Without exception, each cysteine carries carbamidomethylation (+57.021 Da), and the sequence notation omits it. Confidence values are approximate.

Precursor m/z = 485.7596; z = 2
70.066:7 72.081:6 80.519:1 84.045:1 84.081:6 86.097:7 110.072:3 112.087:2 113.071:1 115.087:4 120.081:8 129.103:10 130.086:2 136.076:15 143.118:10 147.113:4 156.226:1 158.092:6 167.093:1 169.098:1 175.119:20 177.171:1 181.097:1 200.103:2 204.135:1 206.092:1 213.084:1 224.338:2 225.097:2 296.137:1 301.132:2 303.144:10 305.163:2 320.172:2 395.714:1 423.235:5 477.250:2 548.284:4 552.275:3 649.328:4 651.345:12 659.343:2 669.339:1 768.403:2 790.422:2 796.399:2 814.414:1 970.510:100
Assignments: 175.119 -> y1 +R, 423.235 -> y3 +TF, 552.275 -> y4 +E, 651.345 -> y5 +V, 320.172 -> b2 +YR, 548.284 -> b4 +VE, 649.328 -> b5 +T, 796.399 -> b6 +F, 158.092 -> y1-NH3, 305.163 -> y2-NH3, 790.422 -> y6-NH3, 395.714 -> y6-NH3++, 303.144 -> b2-NH3, 768.403 -> a6, 477.250 -> precursor-NH3++, 970.510 -> precursor, 72.081 -> immonium V, 84.045 -> immonium E-H2O, 112.087 -> immonium R-NH3, 120.081 -> immonium F, 136.076 -> immonium Y
Possible identities:
- YRVETFR: very strong
Calculated monoisotopic mass: 969.5032 Da | Observed mass: 969.505 Da

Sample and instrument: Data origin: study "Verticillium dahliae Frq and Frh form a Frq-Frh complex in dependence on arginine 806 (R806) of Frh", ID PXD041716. Biological source: Verticillium dahliae JR2. The sample: strain: JR2; material: mycelium; medium: simulated xylem medium; time: 2 days; extract: GFP pull-down eluate. The enzyme used for digestion was trypsin. MS instrument: Q Exactive HF. Peaks come from MaxQuant's processed lists, in which most multiply charged fragments are given as 1+.